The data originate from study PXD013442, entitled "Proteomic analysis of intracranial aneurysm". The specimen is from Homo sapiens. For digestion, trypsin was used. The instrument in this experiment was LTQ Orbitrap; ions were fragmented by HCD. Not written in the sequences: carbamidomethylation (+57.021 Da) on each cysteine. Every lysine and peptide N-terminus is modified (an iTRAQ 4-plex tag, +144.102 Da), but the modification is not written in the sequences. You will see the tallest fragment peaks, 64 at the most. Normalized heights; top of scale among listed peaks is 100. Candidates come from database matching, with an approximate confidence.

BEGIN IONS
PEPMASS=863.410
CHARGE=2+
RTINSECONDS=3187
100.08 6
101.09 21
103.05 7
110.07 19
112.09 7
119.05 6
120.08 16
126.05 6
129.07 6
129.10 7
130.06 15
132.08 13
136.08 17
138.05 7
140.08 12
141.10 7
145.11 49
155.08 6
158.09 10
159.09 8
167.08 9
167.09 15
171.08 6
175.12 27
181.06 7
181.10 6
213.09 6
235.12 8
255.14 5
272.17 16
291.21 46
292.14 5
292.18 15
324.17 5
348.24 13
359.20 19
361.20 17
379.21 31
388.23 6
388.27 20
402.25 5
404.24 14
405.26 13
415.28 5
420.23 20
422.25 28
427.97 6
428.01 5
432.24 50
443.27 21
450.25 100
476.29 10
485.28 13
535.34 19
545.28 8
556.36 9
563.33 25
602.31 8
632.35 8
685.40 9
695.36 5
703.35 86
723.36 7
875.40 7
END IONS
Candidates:
#1 FSAICQGDGTWSPR (99%)
Modifications: only the fixed ones; Formula: C72[13C]3H112N21[15N]O23S; Backbone bonds with an ion: 11 of 13; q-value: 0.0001; Protein's organism: Homo sapiens; Stretches of unproven order: G7-D8, G9-T10
Fragment matches:
mz,ion
112.09,immonium R-NH3
120.08,immonium F
145.11,intact tag
158.09,y1-NH3
159.09,immonium W
175.12,y1
255.14,y2-NH3
272.17,y2
292.18,b1
359.20,y3
361.20,b2-H2O
379.21,b2
422.25,a3
432.24,b3-H2O
450.25,b3
535.34,a4
545.28,y4
563.33,b4
695.36,a5
703.35,y6
723.36,b5
875.40,y8